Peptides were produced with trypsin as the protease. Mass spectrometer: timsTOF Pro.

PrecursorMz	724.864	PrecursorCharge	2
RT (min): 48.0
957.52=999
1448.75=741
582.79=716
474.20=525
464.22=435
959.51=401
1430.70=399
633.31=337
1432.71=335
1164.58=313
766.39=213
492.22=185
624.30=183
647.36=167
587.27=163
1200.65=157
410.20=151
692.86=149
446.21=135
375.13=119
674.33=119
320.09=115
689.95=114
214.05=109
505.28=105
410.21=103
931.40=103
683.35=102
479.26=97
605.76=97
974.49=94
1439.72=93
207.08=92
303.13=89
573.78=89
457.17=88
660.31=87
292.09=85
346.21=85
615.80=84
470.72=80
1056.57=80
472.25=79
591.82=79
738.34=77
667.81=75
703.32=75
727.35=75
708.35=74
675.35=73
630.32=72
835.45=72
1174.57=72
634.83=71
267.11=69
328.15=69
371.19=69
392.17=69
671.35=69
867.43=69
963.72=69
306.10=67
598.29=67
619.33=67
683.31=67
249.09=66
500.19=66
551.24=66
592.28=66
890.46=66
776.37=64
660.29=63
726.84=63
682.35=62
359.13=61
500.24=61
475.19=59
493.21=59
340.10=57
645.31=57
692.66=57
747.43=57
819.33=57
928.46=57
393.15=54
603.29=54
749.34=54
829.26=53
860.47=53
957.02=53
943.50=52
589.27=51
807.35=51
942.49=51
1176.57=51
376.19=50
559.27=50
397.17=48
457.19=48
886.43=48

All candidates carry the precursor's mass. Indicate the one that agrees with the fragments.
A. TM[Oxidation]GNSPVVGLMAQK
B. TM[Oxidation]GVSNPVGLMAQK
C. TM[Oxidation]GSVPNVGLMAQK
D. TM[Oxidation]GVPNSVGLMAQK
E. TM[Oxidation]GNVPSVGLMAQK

C fits best.

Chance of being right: 0.99
Peaks accounted for:
249.09: b2
346.21: y3
375.13: b4-H2O
393.15: b4
464.22: a5
474.20: b5-H2O
479.26: y9^2+
492.22: b5
589.27: b6
591.82: y12-H2O^2+
630.32: y6-NH3
647.36: y6
674.33: y13^2+
703.32: b7
860.47: y8
957.52: y9
1056.57: y10
1174.57: b12
1200.65: y12